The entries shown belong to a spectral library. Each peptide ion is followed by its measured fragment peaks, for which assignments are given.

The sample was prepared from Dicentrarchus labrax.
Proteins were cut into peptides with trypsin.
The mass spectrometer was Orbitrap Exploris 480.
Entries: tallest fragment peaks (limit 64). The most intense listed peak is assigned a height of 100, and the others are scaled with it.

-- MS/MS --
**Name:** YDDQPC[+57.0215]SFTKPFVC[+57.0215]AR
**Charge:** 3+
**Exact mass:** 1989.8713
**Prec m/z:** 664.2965
m/z;Intensity;assignment
120.081;24;Imm-F
129.102;69;
130.086;27;
133.043;10;Imm-C(cam)
133.061;10;
136.076;100;Imm-Y
142.122;8;
147.113;49;
157.134;13;
161.092;21;
175.119;8;y1
187.144;20;
189.087;20;
200.139;8;
215.139;12;
216.098;8;
218.059;7;
218.150;25;
233.092;11;
244.093;18;
251.103;20;a2
258.091;13;
279.097;23;b2
286.104;8;
304.114;8;
321.141;10;
365.220;12;
394.124;12;b3
411.152;12;
432.171;15;
466.230;8;
503.765;8;
512.285;18;
569.787;12;
613.307;11;
640.304;8;
650.303;8;
655.318;7;
659.355;21;
668.305;9;
686.829;9;y11^2
687.332;10;y11^2 isotope
735.356;57;y12^2
749.376;64;y6
790.875;16;y13-NH3^2
796.415;42;
815.370;11;
856.903;7;y14^2
865.463;7;
877.470;13;y7
895.482;18;
903.995;7;
904.494;10;
914.410;8;y15^2
962.432;11;
978.522;13;y8
980.490;15;
981.480;8;
1109.503;10;
1138.567;9;
1139.570;10;
1180.538;7;
1212.618;13;y10
1409.723;7;
Estimated probability: 99%

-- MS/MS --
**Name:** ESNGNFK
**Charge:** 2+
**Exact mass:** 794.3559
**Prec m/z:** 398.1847
m/z;Intensity;assignment
120.081;28;Imm-F
126.055;52;
129.102;64;y1-H2O
130.086;29;y1-NH3
136.076;100;
147.113;52;y1
153.067;5;
154.050;11;
157.098;5;
171.077;70;
172.071;12;
175.072;14;
175.119;15;
181.061;14;
184.073;5;
189.087;18;a2
197.129;7;
199.072;39;b2-H2O
202.082;8;
207.113;9;
233.093;27;
250.084;5;
251.103;28;
252.116;12;
258.643;26;
269.089;10;
273.122;13;
276.172;7;y2-H2O
279.099;13;
286.115;7;int. NGN
294.182;51;y2
295.105;15;
299.137;8;
303.178;15;
313.112;9;b3-H2O
316.638;11;
325.151;8;y6-NH3^2
332.194;7;
370.134;6;b4-H2O
370.176;7;
391.199;8;y3-NH3
404.123;5;
408.227;12;y3
419.226;13;
422.132;17;
430.211;6;
432.219;15;
448.222;10;y4-NH3
465.246;57;y4
467.153;10;
468.142;6;
475.229;7;
516.279;61;
544.254;5;
545.236;24;
562.263;43;y5-NH3
579.288;41;y5
590.260;6;
595.281;22;
631.295;14;
632.280;12;
649.294;14;y6-NH3
666.320;22;y6
677.290;7;
Estimated probability: 99%

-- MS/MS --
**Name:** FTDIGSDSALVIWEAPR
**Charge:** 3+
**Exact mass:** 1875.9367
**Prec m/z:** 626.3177
m/z;Intensity;assignment
120.081;100;Imm-F
129.102;31;
130.086;12;
133.043;13;
136.076;14;
141.102;8;
147.113;20;
159.092;13;Imm-W
169.097;6;
175.119;8;y1
183.149;5;
185.165;11;
201.123;10;
205.098;8;
213.160;6;
215.139;6;
217.137;5;
229.118;7;
233.165;5;
246.182;6;
255.146;5;y2-NH3
262.141;9;
266.161;8;
271.108;5;
272.172;5;y2
284.125;6;
285.133;9;
289.117;8;
299.104;5;
306.147;5;
307.128;23;
317.112;11;
335.123;26;
343.211;10;y3
375.223;7;
397.206;5;
423.132;5;
434.194;7;
457.135;4;
460.310;8;
461.204;8;
472.251;14;y4
488.308;7;
559.379;6;
560.273;5;
658.327;33;y5
706.378;39;
746.330;9;
771.416;25;y6
773.483;10;
774.507;7;
819.463;27;
856.515;24;
859.413;12;
860.419;15;
870.484;10;y7
871.475;7;
894.368;7;
902.523;15;
903.524;18;
918.538;13;
968.494;5;
984.608;9;
992.536;5;
Estimated probability: 99%